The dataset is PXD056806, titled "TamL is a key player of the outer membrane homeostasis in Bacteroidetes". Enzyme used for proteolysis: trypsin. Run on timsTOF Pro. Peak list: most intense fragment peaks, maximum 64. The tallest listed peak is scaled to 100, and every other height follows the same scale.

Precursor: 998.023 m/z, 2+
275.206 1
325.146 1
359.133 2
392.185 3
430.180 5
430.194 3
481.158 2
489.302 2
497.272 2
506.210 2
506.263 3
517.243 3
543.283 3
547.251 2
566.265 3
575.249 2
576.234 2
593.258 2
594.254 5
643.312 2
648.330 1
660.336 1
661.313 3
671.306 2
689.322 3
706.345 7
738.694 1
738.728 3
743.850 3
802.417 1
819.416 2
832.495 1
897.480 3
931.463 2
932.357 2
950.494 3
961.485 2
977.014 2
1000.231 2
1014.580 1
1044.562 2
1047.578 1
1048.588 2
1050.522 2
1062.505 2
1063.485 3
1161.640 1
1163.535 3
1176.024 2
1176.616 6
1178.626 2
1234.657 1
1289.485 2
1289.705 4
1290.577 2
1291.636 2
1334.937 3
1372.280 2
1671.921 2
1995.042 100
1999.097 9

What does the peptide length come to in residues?
The peptide is 17 residues long.

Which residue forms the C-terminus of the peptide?
It is lysine (K).

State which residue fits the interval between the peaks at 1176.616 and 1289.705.
The gap comes to 113.089. The residue that fits is leucine or isoleucine (L/I), residue mass 113.084.

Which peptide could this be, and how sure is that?
SNLDYLLENTPFVVDKK
Match confidence: 0.99

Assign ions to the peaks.
275.206 = y(2)+ | 489.302 = y(4)+ | 832.495 = y(7)+ | 1047.578 = y(9)+ | 1176.616 = y(10)+ | 1289.705 = y(11)+ | 897.480 = y(15)++ | 430.194 = b(4)+ | 593.258 = b(5)+ | 706.345 = b(6)+ | 819.416 = b(7)+ | 1062.505 = b(9)+ | 1163.535 = b(10)+ | 575.249 = b(5)-H2O+ | 576.234 = b(5)-NH3+ | 689.322 = b(6)-NH3+ | 1995.042 = parent+ | 1048.588 = y(9)+ 13C

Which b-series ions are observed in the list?
b4, b5, b6, b7, b9 and b10.

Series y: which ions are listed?
y2, y4, y7, y9, y10, y11 and y15.

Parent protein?
histidine kinase (Fjoh_0560, A5FMH3), residues 317 to 333.